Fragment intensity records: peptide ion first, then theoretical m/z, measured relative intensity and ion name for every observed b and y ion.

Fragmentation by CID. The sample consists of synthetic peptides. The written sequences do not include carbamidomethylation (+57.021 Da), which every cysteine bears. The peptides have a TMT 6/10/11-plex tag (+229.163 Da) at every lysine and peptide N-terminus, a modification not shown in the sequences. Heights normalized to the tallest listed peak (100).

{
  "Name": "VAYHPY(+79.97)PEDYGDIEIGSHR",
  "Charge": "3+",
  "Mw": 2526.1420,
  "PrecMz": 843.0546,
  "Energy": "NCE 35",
  "mzs": [312.178, 329.239, 350.703, 399.210, 400.276, 406.225, 456.231, 463.738, 492.249, 520.744, 563.339, 569.315, 573.781, 631.294, 633.792, 691.305, 695.815, 698.358, 700.398, 744.342, 772.837, 797.451, 801.347, 811.442, 858.861, 865.857, 914.383, 915.403, 926.469, 979.924, 982.912, 983.490, 1036.466, 1040.480, 1064.977, 1099.963, 1108.493, 1137.533, 1146.554, 1177.022, 1261.581, 1266.576, 1381.603, 1390.623, 1487.676],
  "intensities": [1, 12, 7, 4, 10, 1, 12, 1, 2, 34, 31, 17, 3, 4, 8, 29, 2, 14, 100, 27, 9, 8, 13, 97, 31, 36, 74, 20, 4, 18, 1, 15, 9, 16, 3, 5, 3, 5, 33, 9, 7, 1, 2, 2, 30],
  "ann": ["y2", "b1", "b4++", "y3", "b2", "y7++", "y4", "y8++", "y9++", "b6++", "b3", "y5", "y10++", "y11++", "b8++", "b9++", "y12++", "y6", "b4", "y13++", "b10++", "b5", "b11++", "y7", "b12++", "y14++", "y15++", "b13++", "y8", "b14++", "y16++", "y9", "b15++", "b6", "b16++", "y18++", "b17++", "b7", "y10", "b18++", "y11", "b8", "b9", "y12", "y13"]
}

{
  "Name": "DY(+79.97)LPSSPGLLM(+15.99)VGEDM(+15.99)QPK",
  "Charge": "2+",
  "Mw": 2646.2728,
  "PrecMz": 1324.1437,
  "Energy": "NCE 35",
  "mzs": [376.276, 473.328, 588.227, 601.387, 648.312, 701.311, 748.422, 761.396, 789.907, 798.364, 838.433, 863.449, 881.949, 885.396, 925.466, 972.428, 973.992, 992.492, 1030.534, 1049.513, 1069.480, 1126.502, 1148.582, 1152.049, 1239.586, 1295.617, 1352.670, 1408.701, 1499.705, 1521.785, 1578.807, 1598.774, 1655.795, 1675.860, 1762.892, 1784.838, 1849.924, 1899.865, 1946.976],
  "intensities": [4, 69, 23, 9, 4, 100, 58, 6, 3, 9, 3, 14, 3, 11, 4, 18, 13, 7, 4, 64, 14, 15, 34, 6, 40, 43, 36, 30, 20, 5, 11, 32, 6, 83, 24, 20, 4, 48, 56],
  "ann": ["y1", "y2", "b2", "y3", "y9++", "b3", "y4", "y11++", "y12++", "b4", "y13++", "y5", "y14++", "b5", "y15++", "b6", "y16++", "y6", "y17++", "y7", "b7", "b8", "y8", "y18++", "b9", "y9", "b10", "y10", "b11", "y11", "y12", "b12", "b13", "y13", "y14", "b14", "y15", "b15", "y16"]
}

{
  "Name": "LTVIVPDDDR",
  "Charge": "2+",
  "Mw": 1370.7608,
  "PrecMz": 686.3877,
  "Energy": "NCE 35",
  "mzs": [290.146, 343.254, 405.173, 444.302, 515.264, 520.200, 543.370, 617.253, 656.454, 716.321, 755.523, 829.405, 928.473, 967.603, 1029.521, 1082.630, 1197.656],
  "intensities": [71, 27, 55, 20, 8, 3, 34, 37, 59, 15, 100, 38, 17, 59, 44, 79, 40],
  "ann": ["y2", "b1", "y3", "b2", "y9++", "y4", "b3", "y5", "b4", "y6", "b5", "y7", "y8", "b7", "y9", "b8", "b9"]
}

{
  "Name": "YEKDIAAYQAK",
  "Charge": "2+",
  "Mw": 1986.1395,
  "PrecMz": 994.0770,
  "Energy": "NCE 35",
  "mzs": [376.276, 393.234, 447.313, 522.276, 554.326, 575.371, 589.845, 625.363, 706.895, 733.443, 738.435, 770.924, 797.964, 806.443, 809.472, 879.534, 880.509, 994.561, 1107.645, 1108.620, 1178.682, 1249.719, 1412.783, 1465.878, 1540.841, 1594.921, 1611.878],
  "intensities": [55, 13, 67, 32, 3, 51, 13, 13, 12, 64, 82, 37, 37, 27, 77, 67, 100, 22, 59, 67, 72, 79, 62, 41, 69, 31, 59],
  "ann": ["y1", "b1", "y2", "b2", "b5++", "y3", "b6++", "b7++", "b8++", "y9++", "y4", "b9++", "y10++", "b10++", "y5", "b3", "y6", "b4", "b5", "y8", "b6", "b7", "b8", "y9", "b9", "y10", "b10"]
}

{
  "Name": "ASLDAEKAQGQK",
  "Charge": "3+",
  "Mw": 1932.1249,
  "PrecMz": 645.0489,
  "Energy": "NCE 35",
  "mzs": [188.642, 301.207, 376.276, 388.239, 501.323, 504.334, 559.358, 561.356, 587.348, 616.350, 622.866, 623.880, 659.398, 687.387, 689.414, 715.406, 716.912, 760.451, 773.454, 779.435, 816.430, 1117.709, 1173.688],
  "intensities": [1, 6, 17, 6, 5, 4, 39, 20, 28, 64, 22, 51, 100, 23, 13, 9, 13, 15, 10, 14, 32, 2, 1],
  "ann": ["y1++", "b1", "y1", "b2", "b3", "y2", "y6++", "y3", "b7++", "b4", "b8++", "y7++", "y8++", "b5", "y4", "b10++", "y9++", "y5", "y10++", "b11++", "b6", "y6", "b7"]
}

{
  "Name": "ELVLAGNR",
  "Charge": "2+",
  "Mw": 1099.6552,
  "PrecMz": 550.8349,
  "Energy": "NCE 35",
  "mzs": [175.119, 289.162, 346.183, 359.213, 417.220, 472.297, 530.305, 571.365, 629.373, 684.449, 742.457, 755.486, 812.508, 926.551],
  "intensities": [17, 3, 12, 65, 25, 61, 56, 92, 47, 100, 91, 81, 38, 48],
  "ann": ["y1", "y2", "y3", "b1", "y4", "b2", "y5", "b3", "y6", "b4", "y7", "b5", "b6", "b7"]
}

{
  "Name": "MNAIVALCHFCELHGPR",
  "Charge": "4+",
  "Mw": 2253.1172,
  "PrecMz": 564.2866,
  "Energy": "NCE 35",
  "mzs": [175.119, 233.630, 272.172, 290.172, 329.193, 361.211, 384.850, 434.708, 466.252, 475.254, 475.889, 499.568, 532.591, 546.291, 570.285, 576.772, 579.336, 593.964, 620.331, 631.979, 642.651, 656.787, 659.375, 661.658, 693.865, 708.379, 713.329, 748.848, 758.443, 773.880, 798.382, 829.480, 838.401, 854.924, 868.409, 894.943, 942.564, 1015.478],
  "intensities": [2, 4, 3, 4, 11, 1, 3, 2, 11, 14, 9, 11, 29, 60, 1, 9, 6, 10, 6, 2, 12, 26, 41, 8, 3, 4, 35, 36, 15, 1, 100, 12, 20, 2, 4, 3, 2, 2],
  "ann": ["y1", "y4++", "y2", "y5++", "y3", "b1", "y9+++", "y7++", "y4", "b2", "y11+++", "y12+++", "y13+++", "b3", "y14+++", "y9++", "y5", "y15+++", "b9++", "y16+++", "b14+++", "y10++", "b4", "b15+++", "b10++", "y6", "y11++", "y12++", "b5", "b11++", "y13++", "b6", "b12++", "y14++", "y7", "b13++", "b7", "y8"]
}

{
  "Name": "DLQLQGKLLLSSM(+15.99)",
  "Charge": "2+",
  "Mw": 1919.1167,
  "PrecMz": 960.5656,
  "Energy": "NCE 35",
  "mzs": [345.197, 458.281, 586.340, 621.385, 677.927, 699.424, 734.469, 791.011, 827.482, 834.527, 878.043, 1093.649, 1241.762, 1354.846, 1467.930],
  "intensities": [9, 4, 13, 13, 22, 9, 74, 100, 17, 30, 17, 9, 4, 4, 4],
  "ann": ["b1", "b2", "b3", "b7++", "b8++", "b4", "b9++", "b10++", "b5", "b11++", "b12++", "y8", "b7", "b8", "b9"]
}

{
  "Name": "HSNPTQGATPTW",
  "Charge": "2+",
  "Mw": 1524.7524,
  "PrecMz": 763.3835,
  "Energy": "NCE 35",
  "mzs": [306.145, 367.229, 403.198, 447.735, 454.261, 476.246, 504.245, 511.764, 562.288, 568.304, 610.815, 632.304, 661.339, 894.463, 951.485, 958.463, 1022.522, 1123.569],
  "intensities": [7, 2, 50, 2, 1, 4, 15, 6, 21, 14, 3, 4, 21, 17, 3, 9, 30, 100],
  "ann": ["y2", "b1", "y3", "b6++", "b2", "b7++", "y4", "b8++", "b9++", "b3", "b10++", "y6", "b11++", "b6", "b7", "y9", "b8", "b9"]
}

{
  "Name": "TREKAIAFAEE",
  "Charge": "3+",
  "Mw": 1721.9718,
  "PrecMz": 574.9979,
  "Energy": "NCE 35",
  "mzs": [487.319, 522.832, 554.316, 579.374, 614.893, 616.362, 688.427, 696.888, 723.945, 788.467],
  "intensities": [6, 11, 6, 8, 53, 8, 94, 6, 100, 97],
  "ann": ["b2", "b5++", "y8++", "b6++", "b7++", "b3", "b8++", "y10++", "b9++", "b10++"]
}